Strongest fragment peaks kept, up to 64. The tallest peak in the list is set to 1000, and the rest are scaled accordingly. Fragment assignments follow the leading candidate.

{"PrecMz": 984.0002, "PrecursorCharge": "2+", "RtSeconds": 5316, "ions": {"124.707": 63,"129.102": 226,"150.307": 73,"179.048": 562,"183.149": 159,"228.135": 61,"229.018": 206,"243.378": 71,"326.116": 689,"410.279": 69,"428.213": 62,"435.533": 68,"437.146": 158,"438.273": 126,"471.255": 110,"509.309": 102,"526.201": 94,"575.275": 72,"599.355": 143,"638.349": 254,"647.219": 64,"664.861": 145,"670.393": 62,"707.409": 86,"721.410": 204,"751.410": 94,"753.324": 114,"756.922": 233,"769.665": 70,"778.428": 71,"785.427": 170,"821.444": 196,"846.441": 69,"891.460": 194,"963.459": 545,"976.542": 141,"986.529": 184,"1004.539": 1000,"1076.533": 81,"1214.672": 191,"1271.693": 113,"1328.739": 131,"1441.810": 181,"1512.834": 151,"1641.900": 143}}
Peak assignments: 179.048 y1 +C(+57.02), 326.116 y2 +F, 526.201 y4 +AE, 753.324 y7 +GGL, 963.459 y9 +PI, 1076.533 y10 +L, 471.255 b4, 599.355 b5 +K, 891.460 b7 +EY, 1004.539 b8 +L, 1214.672 b10 +PI, 1271.693 b11 +G, 1328.739 b12 +G, 664.861 b12++, 1441.810 b13 +L, 721.410 b13++, 1512.834 b14 +A, 756.922 b14++, 1641.900 b15 +E, 821.444 b15++, 437.146 y3-H2O, 986.529 b8-H2O, 976.542 a8, 228.135 int(NL), 438.273 int(PIGGL), 509.309 int(PIGGLA)
Best match: KNLDKEYLPIGGLAEFC(+57.02)
Est. probability: 99%
PTMs: carbamidomethylation on C17 | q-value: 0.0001 | Neutral mass: 1965.986 Da | Order not fixed by the main ion series: K1-D4, E6-Y7, P9-I10

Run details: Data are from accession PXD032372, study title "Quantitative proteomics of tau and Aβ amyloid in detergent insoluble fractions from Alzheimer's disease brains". The sample was sourced from Homo sapiens. Sample conditions: material: frontal cortex; clinical group: Alzheimer's disease. Digestion protease: Lys-N. Setup: Orbitrap Eclipse, HCD.